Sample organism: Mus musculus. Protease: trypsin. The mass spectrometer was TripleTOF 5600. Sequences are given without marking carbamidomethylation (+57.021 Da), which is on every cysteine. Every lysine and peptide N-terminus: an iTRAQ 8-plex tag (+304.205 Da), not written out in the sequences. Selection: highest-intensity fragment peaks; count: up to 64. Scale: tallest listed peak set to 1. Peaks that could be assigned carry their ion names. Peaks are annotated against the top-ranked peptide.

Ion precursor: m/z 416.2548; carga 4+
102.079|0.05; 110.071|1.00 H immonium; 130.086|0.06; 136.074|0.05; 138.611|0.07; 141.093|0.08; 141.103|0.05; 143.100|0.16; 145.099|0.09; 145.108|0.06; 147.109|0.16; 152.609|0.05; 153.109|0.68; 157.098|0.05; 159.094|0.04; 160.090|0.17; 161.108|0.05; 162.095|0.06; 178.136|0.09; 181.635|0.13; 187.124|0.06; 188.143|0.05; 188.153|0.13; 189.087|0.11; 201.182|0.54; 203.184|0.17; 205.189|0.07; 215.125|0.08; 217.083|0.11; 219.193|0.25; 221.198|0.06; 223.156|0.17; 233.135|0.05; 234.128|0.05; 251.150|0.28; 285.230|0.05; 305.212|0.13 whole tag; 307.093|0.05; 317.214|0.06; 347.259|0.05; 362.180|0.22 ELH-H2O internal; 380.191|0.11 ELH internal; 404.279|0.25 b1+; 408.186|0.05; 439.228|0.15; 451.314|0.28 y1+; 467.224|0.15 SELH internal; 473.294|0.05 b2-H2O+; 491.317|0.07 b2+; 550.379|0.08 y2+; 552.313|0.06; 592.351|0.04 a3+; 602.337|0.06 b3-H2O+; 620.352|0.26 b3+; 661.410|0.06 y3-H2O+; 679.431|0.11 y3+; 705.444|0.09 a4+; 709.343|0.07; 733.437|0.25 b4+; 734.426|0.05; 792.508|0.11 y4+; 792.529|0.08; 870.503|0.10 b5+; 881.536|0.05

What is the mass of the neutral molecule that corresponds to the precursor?
(m/z − 1.00728) × 4 = 1660.990 Da.

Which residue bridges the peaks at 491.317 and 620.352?
Subtraction gives 129.035, which matches the residue mass of glutamate (E) (129.043).

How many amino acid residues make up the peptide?
9 residues long.

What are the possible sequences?
VSELHLEVK
Conf.: 0.99

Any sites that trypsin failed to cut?
No, none.